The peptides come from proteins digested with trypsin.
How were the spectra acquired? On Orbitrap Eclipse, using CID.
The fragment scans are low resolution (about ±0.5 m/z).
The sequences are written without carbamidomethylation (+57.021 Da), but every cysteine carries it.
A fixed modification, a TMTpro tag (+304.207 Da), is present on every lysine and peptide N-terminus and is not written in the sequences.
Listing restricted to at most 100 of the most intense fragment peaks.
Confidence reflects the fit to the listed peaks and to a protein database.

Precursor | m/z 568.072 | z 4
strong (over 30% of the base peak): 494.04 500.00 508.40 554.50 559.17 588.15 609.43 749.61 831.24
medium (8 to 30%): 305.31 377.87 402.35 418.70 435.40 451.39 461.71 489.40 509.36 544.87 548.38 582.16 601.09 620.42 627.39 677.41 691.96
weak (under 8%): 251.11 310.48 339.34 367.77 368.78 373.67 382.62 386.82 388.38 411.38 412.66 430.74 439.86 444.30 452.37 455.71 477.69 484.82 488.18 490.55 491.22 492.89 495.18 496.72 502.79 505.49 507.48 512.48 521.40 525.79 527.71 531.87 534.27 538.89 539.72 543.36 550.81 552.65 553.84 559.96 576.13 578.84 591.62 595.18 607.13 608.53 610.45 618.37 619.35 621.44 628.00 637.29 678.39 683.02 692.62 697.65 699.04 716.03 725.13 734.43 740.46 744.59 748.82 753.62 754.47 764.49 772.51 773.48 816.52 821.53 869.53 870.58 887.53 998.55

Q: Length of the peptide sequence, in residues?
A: The peptide has 13 residues.

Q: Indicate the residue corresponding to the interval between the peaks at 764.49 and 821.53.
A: The spacing comes out at 57.04. That corresponds to glycine (G), residue mass 57.02.

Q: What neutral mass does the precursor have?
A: 2268.259 Da, obtained as 4 × (m/z − 1.00728).

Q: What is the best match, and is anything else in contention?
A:
#1 AIMGSGKEDYTGK | 0.99

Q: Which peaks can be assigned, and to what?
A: y3++ = 305.31 | b6-H2O++ = 402.35 | y1 = 451.39 | y1 M+1 = 452.37 | b2 = 489.40 | y2 = 508.40 | y2 M+1 = 509.36 | y3 = 609.43 | y3 M+1 = 610.45 | b3 = 620.42 | b3 M+1 = 621.44 | b7++ = 627.39 | b4 = 677.41 | b4 M+1 = 678.39 | b8++ = 691.96 | b9++ = 749.61 | y4-H2O = 754.47 | b5 = 764.49 | y4 = 772.51 | y4 M+1 = 773.48 | b6 = 821.53 | b10++ = 831.24 | y5-H2O = 869.53 | y5-H2O M+1 = 870.58 | y5 = 887.53

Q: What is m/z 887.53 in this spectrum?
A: m/z 887.53 is identified as y5, representing the last 5 residues (DYTGK), charge 1+.

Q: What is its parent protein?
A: Spermine synthase (SMS, P52788), residues 180 to 192.

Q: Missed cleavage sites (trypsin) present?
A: The number of missed sites is 1: after K7.

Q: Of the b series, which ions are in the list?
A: b2, b3, b4, b5, b6, b7, b8, b9 and b10.